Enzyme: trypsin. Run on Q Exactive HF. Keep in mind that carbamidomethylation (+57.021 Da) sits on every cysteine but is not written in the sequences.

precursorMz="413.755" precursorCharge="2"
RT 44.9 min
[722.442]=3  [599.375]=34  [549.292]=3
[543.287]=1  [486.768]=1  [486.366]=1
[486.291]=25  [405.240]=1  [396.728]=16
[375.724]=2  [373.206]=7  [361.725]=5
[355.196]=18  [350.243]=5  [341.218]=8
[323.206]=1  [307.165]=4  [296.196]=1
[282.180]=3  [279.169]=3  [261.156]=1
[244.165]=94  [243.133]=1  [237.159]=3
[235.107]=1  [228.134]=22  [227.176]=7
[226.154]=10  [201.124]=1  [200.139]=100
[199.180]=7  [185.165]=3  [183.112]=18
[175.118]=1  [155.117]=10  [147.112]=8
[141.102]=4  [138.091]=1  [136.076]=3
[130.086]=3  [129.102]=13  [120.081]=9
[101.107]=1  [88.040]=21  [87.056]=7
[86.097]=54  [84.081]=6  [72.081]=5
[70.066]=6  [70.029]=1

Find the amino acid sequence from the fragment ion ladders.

The 2+ precursor ion, m/z 413.755, has neutral mass 825.495 Da.

Starting from water plus a proton (19.018), the y series reads from the C-terminus:
y1 147.112: +128.094 = K
y2 244.165: +97.053 = P
y3 373.206: +129.041 = E
y4 486.291: +113.085 = L/I
y5 599.375: +113.084 = L/I
Last y -> MH+ (whole peptide): 227.13 = a gap, perhaps A + R, or L/I + N, or Q + V

b series read N-terminus first; origin at a proton (1.007):
b2 228.134: +227.127 = a gap, perhaps A + R, or L/I + N, or Q + V
b3 341.218: +113.084 = L/I

That gives {227.127}LLEPK; these steps do not settle the rest. Mass does not tell L from I, so L stands for either.

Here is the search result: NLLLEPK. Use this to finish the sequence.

227.127: NL, 227.127 by calculation
Total: 825.496 Da calculated, 825.495 Da from the precursor.

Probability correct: 0.99
Peak annotations: a2 = 200.139; y2 = 244.165; immonium L/I = 86.097; y5 = 599.375; y4 = 486.291; b2 = 228.134; y3-H2O = 355.196; y1-H2O = 129.102; y2-H2O = 226.154; b3 = 341.218; y1 = 147.112; int. LL-CO = 199.180; y3 = 373.206; int. LL = 227.176; a1 = 87.056; immonium K-NH3 = 84.081; immonium P = 70.066; y1-NH3 = 130.086; immonium K = 101.107; int. LE = 243.133; b3-H2O = 323.206; precursor-NH3^2 = 405.240